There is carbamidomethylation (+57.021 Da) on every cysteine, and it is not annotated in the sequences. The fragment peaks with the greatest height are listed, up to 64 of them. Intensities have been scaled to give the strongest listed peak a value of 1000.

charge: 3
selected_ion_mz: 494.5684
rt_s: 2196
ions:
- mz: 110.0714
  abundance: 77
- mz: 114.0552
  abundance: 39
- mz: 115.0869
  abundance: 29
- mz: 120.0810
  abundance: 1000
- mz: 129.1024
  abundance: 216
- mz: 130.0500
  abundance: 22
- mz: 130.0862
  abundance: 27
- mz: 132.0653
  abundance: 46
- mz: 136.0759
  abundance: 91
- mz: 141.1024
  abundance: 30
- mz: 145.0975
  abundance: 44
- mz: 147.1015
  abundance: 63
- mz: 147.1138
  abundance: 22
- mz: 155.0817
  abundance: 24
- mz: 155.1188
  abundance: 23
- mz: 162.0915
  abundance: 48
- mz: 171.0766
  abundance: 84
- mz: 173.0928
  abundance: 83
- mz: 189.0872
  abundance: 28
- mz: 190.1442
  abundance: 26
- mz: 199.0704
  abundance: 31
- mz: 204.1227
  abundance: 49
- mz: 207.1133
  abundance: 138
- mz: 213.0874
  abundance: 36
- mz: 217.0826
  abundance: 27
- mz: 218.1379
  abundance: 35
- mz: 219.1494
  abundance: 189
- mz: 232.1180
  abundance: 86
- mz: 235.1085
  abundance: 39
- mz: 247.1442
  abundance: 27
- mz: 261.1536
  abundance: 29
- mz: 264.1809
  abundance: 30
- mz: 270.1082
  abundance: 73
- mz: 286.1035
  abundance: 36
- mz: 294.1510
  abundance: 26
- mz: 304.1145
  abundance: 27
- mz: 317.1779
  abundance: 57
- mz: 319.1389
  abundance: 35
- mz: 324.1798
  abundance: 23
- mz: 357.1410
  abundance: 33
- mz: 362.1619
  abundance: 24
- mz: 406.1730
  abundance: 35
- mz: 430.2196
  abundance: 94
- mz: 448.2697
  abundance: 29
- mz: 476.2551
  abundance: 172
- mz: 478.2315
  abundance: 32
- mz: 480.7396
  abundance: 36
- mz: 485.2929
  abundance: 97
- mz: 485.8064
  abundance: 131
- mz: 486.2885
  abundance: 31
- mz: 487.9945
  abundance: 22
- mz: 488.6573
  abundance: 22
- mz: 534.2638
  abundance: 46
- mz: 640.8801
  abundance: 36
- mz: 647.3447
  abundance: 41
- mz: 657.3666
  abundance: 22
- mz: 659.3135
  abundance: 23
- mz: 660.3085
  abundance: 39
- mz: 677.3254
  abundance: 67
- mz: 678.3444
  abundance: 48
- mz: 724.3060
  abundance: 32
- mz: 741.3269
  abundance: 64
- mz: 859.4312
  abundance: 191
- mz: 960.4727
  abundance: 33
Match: FSDTATPDIKSHY
Estimated probability: 99%
Lower-ranked matches: -
Molecular formula: C66H96N16O23
Theoretical neutral mass: 1480.6834 Da
Error: -0.0 ppm
Bond coverage: 7 of 12
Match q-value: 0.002
Organism: Homo sapiens
Precursor neutral mass: 1480.683 Da
Peak assignments: 110.07 (immonium H) | 120.08 (immonium F) | 136.08 (immonium Y) | 145.10 (int TA-CO) | 155.08 (int TA-H2O) | 173.09 (int TA) | 189.09 (int DT-CO) | 199.07 (int DT-H2O) | 207.11 (a(2)) | 213.09 (int PD) | 217.08 (int DT) | 235.11 (b(2)) | 286.10 (int SDT-H2O) | 304.11 (int SDT) | 319.14 (y(2)) | 324.18 (y(5)(2+)) | 406.17 (y(3)) | 430.22 (y(7)(2+)) | 480.74 (y(8)(2+)) | 534.26 (y(4)) | 647.34 (y(5)) | 659.31 (y(12)-NH3(2+)) | 859.43 (y(7)) | 960.47 (y(8))

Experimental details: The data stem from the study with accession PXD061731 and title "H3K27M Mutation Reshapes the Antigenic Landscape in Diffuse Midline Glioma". The sample analysed here came from Homo sapiens. Conditions of this sample: strain: BT245; material: cells; genotype: H3K27M knockout (mutant H3F3A allele disrupted); health: diffuse midline glioma, H3K27-altered; treatment: untreated; medium: tumour stem medium; extract: HLA class I immunoprecipitation (W6/32). There was no protease digestion in this experiment. MS instrument: Orbitrap Exploris 480 | fragmentation: HCD.